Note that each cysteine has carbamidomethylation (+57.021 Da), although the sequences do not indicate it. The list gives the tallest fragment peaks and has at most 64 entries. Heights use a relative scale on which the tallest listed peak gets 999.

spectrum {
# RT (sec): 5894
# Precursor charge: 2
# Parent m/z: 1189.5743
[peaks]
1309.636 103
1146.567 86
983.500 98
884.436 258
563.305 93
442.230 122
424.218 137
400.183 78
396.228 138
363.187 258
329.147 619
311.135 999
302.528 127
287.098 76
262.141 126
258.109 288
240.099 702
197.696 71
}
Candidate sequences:
1. EQAIINGDIDYYVGTYSITDK (confidence 95%)
Calculated monoisotopic mass: 2377.1325 Da
Precursor neutral mass: 2377.134 Da
Order not shown by the fragments: E1-Q2, I5-D10, G14-Y16, S17-I18, D20-K21
Ion assignments: 240.099: b2-H2O | 258.109: b2 | 262.141: y2 | 287.098: int(NGD) | 311.135: b3-H2O | 329.147: b3 | 363.187: y3 | 400.183: int(INGD) | 424.218: b4-H2O | 442.230: b4 | 563.305: y5 | 884.436: y8 | 983.500: y9 | 1146.567: y10 | 1309.636: y11

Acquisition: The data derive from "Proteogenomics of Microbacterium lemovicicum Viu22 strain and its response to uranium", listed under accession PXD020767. Species of origin: Microbacterium sp. LEw-1055. Sample conditions: strain: Viu22. Proteins were proteolysed with trypsin. The spectra were recorded on Q Exactive HF.